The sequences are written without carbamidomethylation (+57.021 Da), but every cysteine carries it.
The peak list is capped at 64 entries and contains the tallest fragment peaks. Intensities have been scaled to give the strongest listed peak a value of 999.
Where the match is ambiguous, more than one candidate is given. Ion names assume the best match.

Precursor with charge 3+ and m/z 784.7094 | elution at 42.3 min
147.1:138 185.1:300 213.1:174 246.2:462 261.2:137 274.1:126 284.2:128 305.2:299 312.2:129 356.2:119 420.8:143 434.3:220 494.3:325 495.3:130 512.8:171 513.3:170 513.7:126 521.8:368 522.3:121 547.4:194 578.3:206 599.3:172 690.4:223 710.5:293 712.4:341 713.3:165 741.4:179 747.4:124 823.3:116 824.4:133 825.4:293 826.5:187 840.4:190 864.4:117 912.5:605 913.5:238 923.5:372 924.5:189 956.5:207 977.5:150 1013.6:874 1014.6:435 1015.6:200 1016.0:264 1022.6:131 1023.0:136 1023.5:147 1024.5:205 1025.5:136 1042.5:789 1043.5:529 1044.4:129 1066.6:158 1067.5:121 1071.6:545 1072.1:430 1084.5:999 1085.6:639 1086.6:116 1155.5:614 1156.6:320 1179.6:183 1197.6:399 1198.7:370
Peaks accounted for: 147.1: y1+ | 305.2: y3+ | 434.3: y4+ | 547.4: y5+ | 710.5: y6+ | 825.4: y7+ | 912.5: y8+ | 1013.6: y9+ | 1084.5: y10+ | 1197.6: y11+ | 712.4: b6+ | 840.4: b7+ | 420.8: b7++ | 1042.5: b9+ | 521.8: b9++ | 1155.5: b10+ | 578.3: b10++ | 1066.6: y10-H2O+ | 1179.6: y11-H2O+ | 599.3: b5+ or y11++ | 1024.5: b9-H2O+ or b18++ | 826.5: y7+ isotope | 913.5: y8+ isotope | 1014.6: y9+ isotope | 1043.5: b9+ isotope | 1067.5: y10-H2O+ isotope | 1085.6: y10+ isotope | 1156.6: b10+ isotope | 1198.7: y11+ isotope
Top candidate: EHSMNLQSDILATSDYLESAK
Probability: 0.99
Chemical formula: C99H158N26O38S | Explained intensity: 61% | Bond coverage: 13 of 20 | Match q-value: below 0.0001

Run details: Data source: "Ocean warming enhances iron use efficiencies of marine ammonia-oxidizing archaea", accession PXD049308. Source organism: Nitrosopumilus maritimus SCM1. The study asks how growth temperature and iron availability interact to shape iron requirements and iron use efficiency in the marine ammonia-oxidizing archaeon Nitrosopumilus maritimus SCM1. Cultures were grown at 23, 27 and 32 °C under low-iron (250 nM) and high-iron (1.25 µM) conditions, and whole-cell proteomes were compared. Mid-exponential cells; proteins extracted by modified bead-beating method, trypsin digested; LC-MS/MS on Dionex nanoLC coupled to Thermo Orbitrap Fusion. Sample conditions: strain: SCM1; material: whole cells; medium: trace metal clean medium with 1 mM ammonia. The peptides result from digestion with trypsin. The spectra were recorded on Orbitrap Fusion. Low-resolution MS/MS; allow 0.5 m/z on fragment masses.